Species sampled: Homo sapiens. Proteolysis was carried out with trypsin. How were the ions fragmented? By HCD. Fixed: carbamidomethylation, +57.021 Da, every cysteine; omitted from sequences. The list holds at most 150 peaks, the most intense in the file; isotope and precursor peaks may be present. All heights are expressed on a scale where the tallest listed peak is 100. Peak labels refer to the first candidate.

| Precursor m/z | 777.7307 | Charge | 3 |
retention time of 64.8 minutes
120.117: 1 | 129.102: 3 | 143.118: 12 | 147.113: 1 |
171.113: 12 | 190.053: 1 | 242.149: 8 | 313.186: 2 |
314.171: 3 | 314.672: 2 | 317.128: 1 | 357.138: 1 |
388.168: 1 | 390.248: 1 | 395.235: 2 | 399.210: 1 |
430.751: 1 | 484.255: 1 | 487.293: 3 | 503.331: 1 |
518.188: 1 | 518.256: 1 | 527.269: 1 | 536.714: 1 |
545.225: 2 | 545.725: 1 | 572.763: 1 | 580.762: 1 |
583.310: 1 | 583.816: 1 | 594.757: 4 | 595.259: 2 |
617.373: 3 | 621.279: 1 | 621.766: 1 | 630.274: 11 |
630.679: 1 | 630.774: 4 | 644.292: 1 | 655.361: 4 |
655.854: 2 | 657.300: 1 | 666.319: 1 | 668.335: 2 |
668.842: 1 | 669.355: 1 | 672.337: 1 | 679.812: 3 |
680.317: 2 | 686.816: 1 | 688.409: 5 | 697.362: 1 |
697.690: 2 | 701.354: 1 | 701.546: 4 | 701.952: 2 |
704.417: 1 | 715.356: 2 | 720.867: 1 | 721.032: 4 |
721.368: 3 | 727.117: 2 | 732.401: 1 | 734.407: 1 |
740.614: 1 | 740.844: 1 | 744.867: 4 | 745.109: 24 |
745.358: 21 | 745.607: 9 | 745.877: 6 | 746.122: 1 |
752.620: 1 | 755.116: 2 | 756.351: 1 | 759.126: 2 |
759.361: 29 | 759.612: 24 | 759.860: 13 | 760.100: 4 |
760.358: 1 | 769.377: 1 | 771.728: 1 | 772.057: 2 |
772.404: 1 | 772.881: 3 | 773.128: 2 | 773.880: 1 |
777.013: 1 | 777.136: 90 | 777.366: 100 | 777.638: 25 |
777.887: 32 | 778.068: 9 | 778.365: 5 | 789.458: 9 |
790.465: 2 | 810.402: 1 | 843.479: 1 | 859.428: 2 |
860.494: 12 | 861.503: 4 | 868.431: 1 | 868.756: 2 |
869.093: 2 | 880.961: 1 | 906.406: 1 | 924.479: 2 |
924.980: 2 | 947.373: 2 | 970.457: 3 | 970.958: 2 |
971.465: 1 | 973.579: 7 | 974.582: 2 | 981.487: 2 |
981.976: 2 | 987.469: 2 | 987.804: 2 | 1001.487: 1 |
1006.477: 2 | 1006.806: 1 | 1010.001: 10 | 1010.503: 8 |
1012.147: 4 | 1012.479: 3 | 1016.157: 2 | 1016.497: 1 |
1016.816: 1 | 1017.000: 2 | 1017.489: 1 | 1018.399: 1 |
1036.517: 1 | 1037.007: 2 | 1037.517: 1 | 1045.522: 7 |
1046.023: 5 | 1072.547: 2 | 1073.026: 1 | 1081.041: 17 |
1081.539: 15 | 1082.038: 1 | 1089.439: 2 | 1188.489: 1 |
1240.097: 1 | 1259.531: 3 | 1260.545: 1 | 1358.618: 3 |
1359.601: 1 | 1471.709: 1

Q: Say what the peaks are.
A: 147.113 [y1 +K] | 390.248 [y3 +SR] | 503.331 [y4 +L] | 617.373 [y5 +N] | 688.409 [y6 +A] | 789.458 [y7 +T] | 395.235 [y7++] | 860.494 [y8 +A] | 430.751 [y8++] | 973.579 [y9 +I] | 487.293 [y9++] | 880.961 [y15++] | 924.479 [y16++ +S] | 981.487 [y17++ +N] | 1010.001 [y18++ +G] | 1045.522 [y19++ +A] | 1081.041 [y20++ +A] | 721.032 [y20+++] | 171.113 [b2 +AV] | 242.149 [b3 +A] | 313.186 [b4 +A] | 484.255 [b6 +GN] | 572.763 [b11++] | 1259.531 [b12 +D] | 630.274 [b12++] | 1358.618 [b13 +V] | 679.812 [b13++] | 1471.709 [b14 +I] | 129.102 [y1-H2O] | 843.479 [y8-NH3] | 1001.487 [y18-NH3++] | 1036.517 [y19-H2O++] | 1037.007 [y19-NH3++] | 621.279 [b12-H2O++] | 621.766 [b12-NH3++] | 1006.477 [b20-NH3++] | 143.118 [a2] | 771.728 [p-H2O+++] | 772.057 [p-NH3+++] | 630.774 [b12++ iso1] | 680.317 [b13++ iso1] | 721.368 [y20+++ iso1] | 790.465 [y7 iso1] | 861.503 [y8 iso1] | 924.980 [y16++ iso1] | 974.582 [y9 iso1] | 1010.503 [y18++ iso1] | 1037.517 [y19-NH3++ iso1] | 1046.023 [y19++ iso1] | 1081.539 [y20++ iso1] | 1082.038 [y20++ iso2] | 1260.545 [b12 iso1]

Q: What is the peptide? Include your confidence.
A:
  AVAAGNSCRQEDVIATANLSRK | 99%